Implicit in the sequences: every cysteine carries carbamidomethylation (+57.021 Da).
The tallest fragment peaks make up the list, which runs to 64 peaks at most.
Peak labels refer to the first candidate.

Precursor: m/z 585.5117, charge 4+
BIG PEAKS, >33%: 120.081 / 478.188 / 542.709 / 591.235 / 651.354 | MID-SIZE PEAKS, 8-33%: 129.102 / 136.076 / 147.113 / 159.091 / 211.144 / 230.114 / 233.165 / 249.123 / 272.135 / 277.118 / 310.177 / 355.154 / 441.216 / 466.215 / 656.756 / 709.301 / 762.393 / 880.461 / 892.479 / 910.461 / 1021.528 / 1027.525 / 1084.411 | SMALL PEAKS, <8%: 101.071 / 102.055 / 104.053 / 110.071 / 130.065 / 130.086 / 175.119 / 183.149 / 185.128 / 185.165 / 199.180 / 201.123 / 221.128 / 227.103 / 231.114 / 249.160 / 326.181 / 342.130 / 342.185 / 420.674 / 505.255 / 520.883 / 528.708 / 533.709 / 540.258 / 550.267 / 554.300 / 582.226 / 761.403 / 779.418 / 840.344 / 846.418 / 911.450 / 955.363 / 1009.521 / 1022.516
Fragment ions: [(147.113, "y1 +K"), (310.177, "y2 +Y"), (441.216, "y3 +M"), (554.300, "y4 +L"), (651.354, "y5 +P"), (326.181, "y5^2"), (779.418, "y6 +Q"), (880.461, "y7 +T"), (1027.525, "y8 +F"), (272.135, "b2 +RN[+0.9840]"), (466.215, "b4 +GH"), (709.301, "b6 +NE"), (355.154, "b6^2"), (840.344, "b7 +M"), (420.674, "b7^2"), (955.363, "b8 +D"), (478.188, "b8^2"), (1084.411, "b9 +E"), (542.709, "b9^2"), (591.235, "b10^2 +P"), (656.756, "b11^2 +M"), (520.883, "b13^3 +FT"), (129.102, "y1-18"), (130.086, "y1-17"), (1009.521, "y8-18"), (533.709, "b9-18^2"), (582.226, "b10-18^2"), (183.149, "PL-28 internal"), (211.144, "PL internal"), (221.128, "FT-28 internal"), (227.103, "EP internal"), (230.114, "TQ internal"), (231.114, "FT-18 internal"), (249.123, "FT internal"), (342.130, "DEP internal"), (342.185, "PLM internal"), (101.071, "immonium Q"), (102.055, "immonium E"), (104.053, "immonium M"), (110.071, "immonium H"), (120.081, "immonium F"), (136.076, "immonium Y")]
Peptide call: RN[+0.9840]GHNEMDEPMFTQPLMYK, near certain, 98%
PTMs: deamidation on N2
Theoretical neutral mass: 2338.0181 Da
Explained intensity: 81%
Protein match: 2-oxoglutarate dehydrogenase complex component E1 (OGDH, Q02218)
Taxon: Homo sapiens
Stretches of unproven order: R1-N2, G3-H4, N5-E6

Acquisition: Source organism: Homo sapiens. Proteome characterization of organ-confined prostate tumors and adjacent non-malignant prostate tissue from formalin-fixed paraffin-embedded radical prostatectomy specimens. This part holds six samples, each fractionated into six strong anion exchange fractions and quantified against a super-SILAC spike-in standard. The sample: material: prostate tissue, FFPE radical prostatectomy; extract: whole cell protein extract, FASP digest; method: super-SILAC spike-in, SAX fractionation, Q Exactive. Enzyme used for proteolysis: trypsin. Peptide fragmentation: HCD.